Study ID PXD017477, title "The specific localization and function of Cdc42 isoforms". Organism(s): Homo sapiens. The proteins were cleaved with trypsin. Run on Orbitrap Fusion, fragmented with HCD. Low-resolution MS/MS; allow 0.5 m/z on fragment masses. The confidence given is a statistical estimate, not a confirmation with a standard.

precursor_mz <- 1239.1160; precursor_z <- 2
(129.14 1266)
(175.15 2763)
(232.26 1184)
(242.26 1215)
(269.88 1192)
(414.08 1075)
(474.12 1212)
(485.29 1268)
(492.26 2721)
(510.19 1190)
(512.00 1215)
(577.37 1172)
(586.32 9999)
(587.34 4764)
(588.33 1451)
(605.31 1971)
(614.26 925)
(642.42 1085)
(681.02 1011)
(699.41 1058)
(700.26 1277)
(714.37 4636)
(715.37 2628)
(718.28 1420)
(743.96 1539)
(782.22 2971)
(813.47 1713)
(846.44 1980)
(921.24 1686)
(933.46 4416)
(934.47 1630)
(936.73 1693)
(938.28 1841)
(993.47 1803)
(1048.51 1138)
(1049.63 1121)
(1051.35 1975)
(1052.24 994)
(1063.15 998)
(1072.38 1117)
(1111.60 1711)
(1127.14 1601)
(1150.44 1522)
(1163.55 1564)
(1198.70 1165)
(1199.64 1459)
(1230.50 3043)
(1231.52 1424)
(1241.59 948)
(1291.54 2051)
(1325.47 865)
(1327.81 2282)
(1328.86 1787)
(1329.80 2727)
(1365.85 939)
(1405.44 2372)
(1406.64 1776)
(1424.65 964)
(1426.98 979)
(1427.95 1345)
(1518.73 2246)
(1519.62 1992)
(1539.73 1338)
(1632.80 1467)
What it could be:
1. FATGDIIQIINKDDSNWWQGR	0.99
PTMs: none | Chemical formula: C111H165N31O34 | Monoisotopic mass: 2476.2135 Da | Matched intensity: 33% | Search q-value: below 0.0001 | Measured neutral mass: 2476.217 Da | Order not fixed by the main ion series: F1-D5, Q8-I9, I10-N11, S15-Q19
Fragment annotation:
175.15,y(1)
232.26,y(2)
474.12,b(5)-H2O
492.26,b(5)
577.37,a(6)
605.31,b(6)
714.37,y(5)-H2O
718.28,b(7)
846.44,y(6) or b(8)
933.46,y(7)
934.47,y(7)+i
993.47,y(16)^2
1048.51,y(8)
1163.55,y(9)
1230.50,p-H2O^2
1291.54,y(10)
1518.73,y(12)
1519.62,y(12)+i